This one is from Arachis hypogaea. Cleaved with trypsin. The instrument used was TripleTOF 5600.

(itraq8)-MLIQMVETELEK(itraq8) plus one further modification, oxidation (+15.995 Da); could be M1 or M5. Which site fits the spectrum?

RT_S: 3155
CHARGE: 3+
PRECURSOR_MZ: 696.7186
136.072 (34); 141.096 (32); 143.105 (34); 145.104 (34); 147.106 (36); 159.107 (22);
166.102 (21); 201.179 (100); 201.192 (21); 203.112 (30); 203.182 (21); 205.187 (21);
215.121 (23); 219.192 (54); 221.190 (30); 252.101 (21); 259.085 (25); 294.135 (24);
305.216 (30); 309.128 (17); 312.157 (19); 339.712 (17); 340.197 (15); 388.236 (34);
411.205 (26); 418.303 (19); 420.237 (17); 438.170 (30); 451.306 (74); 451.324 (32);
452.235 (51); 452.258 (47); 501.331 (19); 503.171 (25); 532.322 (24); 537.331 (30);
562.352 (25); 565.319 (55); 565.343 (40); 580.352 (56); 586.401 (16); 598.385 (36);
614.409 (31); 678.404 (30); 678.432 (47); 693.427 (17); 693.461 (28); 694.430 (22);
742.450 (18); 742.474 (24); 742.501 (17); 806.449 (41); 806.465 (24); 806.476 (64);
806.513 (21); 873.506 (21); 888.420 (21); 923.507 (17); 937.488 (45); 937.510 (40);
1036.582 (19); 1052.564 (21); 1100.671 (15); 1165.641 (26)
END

Supporting ion data: b2 at 565.343, b3 at 678.404 and b4 at 806.476. Fit: M1, not M5. M1 carries the modification: (itraq8)-M(ox)LIQMVETELEK(itraq8).

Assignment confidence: 0.99
Peak annotations: 451.324 = y1 | 501.331 = b2-CH4SO | 537.331 = a2 | 562.352 = y2-H2O | 565.343 = b2 | 580.352 = y2 | 678.404 = b3 | 742.474 = b4-CH4SO | 806.476 = b4 | 937.510 = b5 | 1036.582 = b6 | 1052.564 = y6 | 1165.641 = b7